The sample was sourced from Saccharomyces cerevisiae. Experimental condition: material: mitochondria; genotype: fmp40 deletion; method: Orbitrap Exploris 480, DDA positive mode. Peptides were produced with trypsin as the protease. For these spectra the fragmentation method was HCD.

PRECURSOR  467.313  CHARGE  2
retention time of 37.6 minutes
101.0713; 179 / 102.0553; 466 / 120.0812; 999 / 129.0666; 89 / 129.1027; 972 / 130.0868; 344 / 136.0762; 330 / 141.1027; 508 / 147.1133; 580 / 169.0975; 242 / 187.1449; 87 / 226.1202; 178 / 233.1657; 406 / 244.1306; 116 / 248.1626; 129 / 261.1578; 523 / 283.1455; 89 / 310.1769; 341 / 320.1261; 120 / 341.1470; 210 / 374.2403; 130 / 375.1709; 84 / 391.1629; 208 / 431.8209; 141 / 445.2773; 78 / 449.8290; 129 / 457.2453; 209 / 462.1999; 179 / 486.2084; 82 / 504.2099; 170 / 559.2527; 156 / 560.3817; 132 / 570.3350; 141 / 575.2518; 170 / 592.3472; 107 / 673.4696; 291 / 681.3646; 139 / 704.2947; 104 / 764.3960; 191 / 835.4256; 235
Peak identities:
147.1133: y1 +K
560.3817: y5
673.4696: y6 +L
261.1578: b2 +FL
374.2403: b3 +L
129.1027: y1-H2O
130.0868: y1-NH3
233.1657: a2
120.0812: imm. F
Candidate: FLLTALKK
Confidence: 0.90
Calculated mass: 932.6059 Da
Explained intensity: 44%
Cleavages seen: 3 of 7
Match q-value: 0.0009
Neutral mass: 932.611 Da
Residues whose order the peaks leave open: F1-L2, T4-K7